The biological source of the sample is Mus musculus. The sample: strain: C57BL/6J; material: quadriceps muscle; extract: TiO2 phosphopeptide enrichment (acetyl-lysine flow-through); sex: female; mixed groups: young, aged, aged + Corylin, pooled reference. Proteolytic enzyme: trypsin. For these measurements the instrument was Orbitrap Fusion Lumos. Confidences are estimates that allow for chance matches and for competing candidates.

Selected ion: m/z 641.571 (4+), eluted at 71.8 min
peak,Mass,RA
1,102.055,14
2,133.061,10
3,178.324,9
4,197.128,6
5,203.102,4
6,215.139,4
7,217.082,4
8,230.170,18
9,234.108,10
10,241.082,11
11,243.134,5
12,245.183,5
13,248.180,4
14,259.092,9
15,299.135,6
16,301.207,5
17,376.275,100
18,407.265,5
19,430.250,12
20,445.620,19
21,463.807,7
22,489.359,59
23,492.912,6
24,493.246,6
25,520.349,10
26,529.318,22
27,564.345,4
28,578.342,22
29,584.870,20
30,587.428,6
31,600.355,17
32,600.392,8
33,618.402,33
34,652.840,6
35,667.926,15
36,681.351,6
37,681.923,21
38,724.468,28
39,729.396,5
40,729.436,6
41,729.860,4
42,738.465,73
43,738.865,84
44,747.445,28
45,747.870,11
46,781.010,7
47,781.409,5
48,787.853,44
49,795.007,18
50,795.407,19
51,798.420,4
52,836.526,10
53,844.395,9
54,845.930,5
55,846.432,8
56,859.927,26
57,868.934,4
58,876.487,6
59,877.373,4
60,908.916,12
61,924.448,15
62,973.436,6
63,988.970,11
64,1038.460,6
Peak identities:
376.275: y1
489.359: y2
245.183: y2++
618.402: y3
747.445: y4
876.487: y5
301.207: b1
430.250: b2
529.318: b3
600.355: b4
729.396: b5
787.853: b10++
844.395: b11++
908.916: b12++
973.436: b13++
600.392: y3-H2O
729.436: y4-H2O
798.420: b6-H3PO4
578.342: b7-H3PO4++
652.840: b8-H3PO4++
681.351: b9-H3PO4++
738.865: b10-H3PO4++
795.407: b11-H3PO4++
859.927: b12-H3PO4++
924.448: b13-H3PO4++
988.970: b14-H3PO4++
215.139: int LE-CO
241.082: int EE-H2O
243.134: int LE
259.092: int EE
102.055: imm(E)
230.170: cleaved tag
Suggested sequence: (+229.16)-AEVAES(+79.97)K(+229.16)C(+45.99)GDLEEELK(+229.16)
Assignment confidence: almost certain
Not ruled out: none in contention
PTMs: a TMT 6/10/11-plex tag on the N-terminus, phosphorylation on S6, a TMT 6/10/11-plex tag on K7, methylthio (MMTS) blocking on C8 and a TMT 6/10/11-plex tag on K16 | Elemental formula: C97[13C]12H183N21[15N]3O39PS2 | Theoretical neutral mass: 2562.2567 Da | Explained intensity: 64% | Bonds covered: 11 of 15 | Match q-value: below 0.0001 | Protein: Tropomyosin beta chain (Tpm2, P58774) | Species: Mus musculus | Precursor neutral mass: 2562.255 Da